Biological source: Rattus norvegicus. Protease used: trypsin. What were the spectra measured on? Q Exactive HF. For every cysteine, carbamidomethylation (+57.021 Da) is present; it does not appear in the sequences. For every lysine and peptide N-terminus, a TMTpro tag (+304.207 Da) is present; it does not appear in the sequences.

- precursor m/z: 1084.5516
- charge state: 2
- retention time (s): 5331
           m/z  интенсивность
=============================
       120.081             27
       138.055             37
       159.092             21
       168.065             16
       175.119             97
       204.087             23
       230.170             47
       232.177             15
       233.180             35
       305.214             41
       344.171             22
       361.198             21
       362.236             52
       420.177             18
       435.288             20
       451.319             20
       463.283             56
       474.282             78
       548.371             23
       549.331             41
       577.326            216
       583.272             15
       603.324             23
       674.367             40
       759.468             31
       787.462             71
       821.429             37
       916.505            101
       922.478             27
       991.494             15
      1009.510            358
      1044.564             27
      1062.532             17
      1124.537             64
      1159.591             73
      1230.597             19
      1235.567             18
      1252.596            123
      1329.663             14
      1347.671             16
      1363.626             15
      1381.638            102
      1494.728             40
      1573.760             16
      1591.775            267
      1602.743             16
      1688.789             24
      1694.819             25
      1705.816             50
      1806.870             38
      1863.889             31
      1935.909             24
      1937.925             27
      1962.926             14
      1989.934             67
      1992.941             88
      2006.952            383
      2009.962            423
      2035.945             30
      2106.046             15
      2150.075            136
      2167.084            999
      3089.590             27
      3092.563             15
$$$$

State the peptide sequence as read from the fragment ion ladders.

For the precursor at m/z 1084.5516 in charge state 2+, the neutral mass is 2167.089 Da.

y ions in order from the C-terminus, measured from water plus a proton (19.018):
y1 175.119: +156.101 = R
y2 361.198: +186.079 = W
y3 474.282: +113.084 = L/I
y4 603.324: +129.042 = E
y6 821.429: +218.105 = a gap that fits A + F (order open)
y7 922.478: +101.049 = T
y8 1009.510: +87.032 = S
y9 1124.537: +115.027 = D
y10 1252.596: +128.059 = Q
y11 1381.638: +129.042 = E
y13 1591.775: +210.137 = a gap that fits L/I + P (order open)
y14 1705.816: +114.041 = N
y15 1806.870: +101.054 = T
Subtract the last y ion from the whole peptide (MH+): 361.23 = G with the terminal +304.21

The b ions, taken from the N-terminus, build up from a proton (1.007):
b1 362.236: +361.229 = G with the terminal +304.21
b2 463.283: +101.047 = T
b3 577.326: +114.043 = N
b5 787.462: +210.136 = a gap that fits L/I + P (order open)
b6 916.505: +129.043 = E
b7 1044.564: +128.059 = Q
b8 1159.591: +115.027 = D
b10 1347.671: +188.080 = a gap that fits G + M, or S + T (order open)
b11 1494.728: +147.057 = F
b13 1694.819: +200.091 = a gap that fits A + E (order open)
The gap from the last b ion to the whole peptide (MH+, less water) is 455.27, which corresponds to an unassigned stretch

Across the two ladders, b 1494.728 to the complement of y 603.324: 71.05 = A

That gives GTN<gap 210.136>EQDSTFAELWR; these steps do not settle the rest. Read L as L or I.

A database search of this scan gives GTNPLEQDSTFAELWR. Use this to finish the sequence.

PL accounts for the 210.136 gap (calc. 210.137).
Its calculated mass is 2167.087 Da, and the precursor gives 2167.089.

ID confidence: 0.99
Labelled peaks:
| m/z | ion |
|---|---|
| 120.081 | immonium F |
| 159.092 | immonium W |
| 175.119 | y1 |
| 305.214 | cleaved tag |
| 344.171 | y2-NH3 |
| 361.198 | y2 |
| 362.236 | b1 |
| 435.288 | a2 |
| 463.283 | b2 |
| 474.282 | y3 |
| 549.331 | a3 |
| 577.326 | b3 |
| 583.272 | int(PLEQD) |
| 603.324 | y4 |
| 759.468 | a5 |
| 787.462 | b5 |
| 821.429 | y6 |
| 916.505 | b6 |
| 922.478 | y7 |
| 991.494 | y8-H2O |
| 1009.510 | y8 |
| 1044.564 | b7 |
| 1124.537 | y9 |
| 1159.591 | b8 |
| 1235.567 | y10-NH3 |
| 1252.596 | y10 |
| 1329.663 | b10-H2O |
| 1347.671 | b10 |
| 1363.626 | y11-H2O |
| 1381.638 | y11 |
| 1494.728 | b11 |
| 1573.760 | y13-H2O |
| 1591.775 | y13 |
| 1688.789 | y14-NH3 |
| 1694.819 | b13 |
| 1705.816 | y14 |
| 1806.870 | y15 |